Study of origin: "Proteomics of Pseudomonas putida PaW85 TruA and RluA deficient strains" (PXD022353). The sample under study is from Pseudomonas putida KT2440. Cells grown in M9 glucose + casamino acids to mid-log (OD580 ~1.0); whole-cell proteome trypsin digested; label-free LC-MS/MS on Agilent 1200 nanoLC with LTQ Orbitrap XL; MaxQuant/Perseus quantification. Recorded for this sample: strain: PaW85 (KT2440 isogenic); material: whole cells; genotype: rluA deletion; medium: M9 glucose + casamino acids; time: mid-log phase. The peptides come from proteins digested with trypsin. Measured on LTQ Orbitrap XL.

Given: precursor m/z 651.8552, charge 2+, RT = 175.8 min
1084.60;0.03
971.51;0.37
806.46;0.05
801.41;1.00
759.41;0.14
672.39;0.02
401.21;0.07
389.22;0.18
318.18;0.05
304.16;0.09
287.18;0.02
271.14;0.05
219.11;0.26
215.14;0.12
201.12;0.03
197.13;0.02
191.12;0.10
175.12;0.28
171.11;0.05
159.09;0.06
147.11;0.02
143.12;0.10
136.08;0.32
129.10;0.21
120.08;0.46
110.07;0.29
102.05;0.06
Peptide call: FAIGLPSELAER
Estimated confidence: very strong, 99%
Modified residues: none
Elemental formula: C59H95N15O18
Theoretical neutral mass: 1301.6980 Da
Error: -1.6 ppm
Matched intensity: 68%
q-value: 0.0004
Organism: Pseudomonas putida
Neutral mass: 1301.696 Da
Labelled peaks:
ion	m/z
y7	801.41
imm F	120.08
y9	971.51
y1	175.12
b2	219.11
b4	389.22
int. IG-CO	143.12
a2	191.12
y2	304.16
y7++	401.21
imm E	102.05
int. IG	171.11
y10	1084.60